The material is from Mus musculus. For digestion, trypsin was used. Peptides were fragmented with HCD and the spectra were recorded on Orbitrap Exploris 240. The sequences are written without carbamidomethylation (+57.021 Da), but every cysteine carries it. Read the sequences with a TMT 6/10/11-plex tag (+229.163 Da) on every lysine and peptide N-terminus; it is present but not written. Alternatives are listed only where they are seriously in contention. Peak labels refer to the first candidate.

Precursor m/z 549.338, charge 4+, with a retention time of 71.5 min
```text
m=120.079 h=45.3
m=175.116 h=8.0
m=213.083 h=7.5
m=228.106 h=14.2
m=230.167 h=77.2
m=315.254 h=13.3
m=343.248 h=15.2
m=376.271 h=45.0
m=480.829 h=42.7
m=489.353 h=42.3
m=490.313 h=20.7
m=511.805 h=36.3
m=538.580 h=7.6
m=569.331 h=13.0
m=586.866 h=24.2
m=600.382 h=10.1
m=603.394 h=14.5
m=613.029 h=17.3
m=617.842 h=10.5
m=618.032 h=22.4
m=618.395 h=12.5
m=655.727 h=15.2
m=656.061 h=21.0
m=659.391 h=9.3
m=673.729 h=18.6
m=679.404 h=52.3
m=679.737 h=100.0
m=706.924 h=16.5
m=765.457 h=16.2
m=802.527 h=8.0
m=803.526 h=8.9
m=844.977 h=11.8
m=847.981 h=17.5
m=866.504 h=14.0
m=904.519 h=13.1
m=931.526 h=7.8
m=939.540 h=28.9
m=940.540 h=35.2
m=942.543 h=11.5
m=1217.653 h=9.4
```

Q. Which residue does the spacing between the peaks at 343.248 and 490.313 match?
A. The gap comes to 147.065. The residue that fits is phenylalanine (F), residue mass 147.068.

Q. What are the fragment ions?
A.
376.27	y1 +K
489.35	y2 +L
618.40	y3 +E
765.46	y4 +F
866.50	y5 +T
511.81	y6++ +R
617.84	y8++ +PD
618.03	y11+++ +FIK
343.25	b1 +I
490.31	b2 +F
603.39	b3 +I
480.83	b4++ +K
586.87	b6++ +PD
569.33	b10+++
600.38	y3-H2O
1217.65	y8-NH3
706.92	b8-NH3++
844.98	b10-NH3++
315.25	a1
213.08	PD internal
120.08	immonium F
230.17	cleaved tag

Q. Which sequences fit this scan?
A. IFIKPDRTFELK
Match probability: 99%

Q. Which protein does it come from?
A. Large ribosomal subunit protein uL11m (Mrpl11, Q9CQF0), residues 70 to 81.

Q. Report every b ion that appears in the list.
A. b1, b2, b3, b4, b6 and b10.

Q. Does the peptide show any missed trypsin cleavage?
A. The peptide has 1, after R7.